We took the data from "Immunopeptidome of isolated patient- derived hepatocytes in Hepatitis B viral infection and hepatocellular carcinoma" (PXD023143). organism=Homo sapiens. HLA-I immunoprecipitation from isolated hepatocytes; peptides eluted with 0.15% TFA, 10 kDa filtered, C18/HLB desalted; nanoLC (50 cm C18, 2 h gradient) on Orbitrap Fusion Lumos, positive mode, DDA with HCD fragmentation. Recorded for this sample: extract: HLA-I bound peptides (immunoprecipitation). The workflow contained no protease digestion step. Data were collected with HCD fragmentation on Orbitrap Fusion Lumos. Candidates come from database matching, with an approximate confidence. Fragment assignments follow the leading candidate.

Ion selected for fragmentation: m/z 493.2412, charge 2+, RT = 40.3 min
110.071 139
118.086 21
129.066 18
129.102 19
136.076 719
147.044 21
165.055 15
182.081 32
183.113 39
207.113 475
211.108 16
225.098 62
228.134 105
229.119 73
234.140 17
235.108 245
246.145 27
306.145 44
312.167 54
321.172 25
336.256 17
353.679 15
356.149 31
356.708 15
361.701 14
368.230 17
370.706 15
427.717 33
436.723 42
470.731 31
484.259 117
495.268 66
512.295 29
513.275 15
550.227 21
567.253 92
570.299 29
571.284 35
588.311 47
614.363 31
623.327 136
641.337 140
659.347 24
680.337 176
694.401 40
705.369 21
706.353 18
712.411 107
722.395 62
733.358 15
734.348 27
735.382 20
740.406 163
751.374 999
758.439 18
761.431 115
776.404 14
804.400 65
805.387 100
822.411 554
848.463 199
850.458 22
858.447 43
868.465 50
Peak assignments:
751.374: y6
136.076: Imm-Y
822.411: y7
207.113: a2
235.108: b2
680.337: y5
805.387: y7-NH3
567.253: y4
804.400: b7
306.145: b3
182.081: y1
734.348: y6-NH3
550.227: y4-NH3
733.358: y6-H2O
776.404: a7
Rank 1: YAAIRDNY (confident)
Molecular formula: C44H64N12O14; Theoretical neutral mass: 984.4665 Da; Share of listed intensity explained: 60%; Backbone bonds with an ion: 5 of 7; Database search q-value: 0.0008
Probably co-isolated: EQRVQVQV (2+), giving y1 118.086, y2 246.145, b4 513.275, b5 641.337, b6 740.406, b7 868.465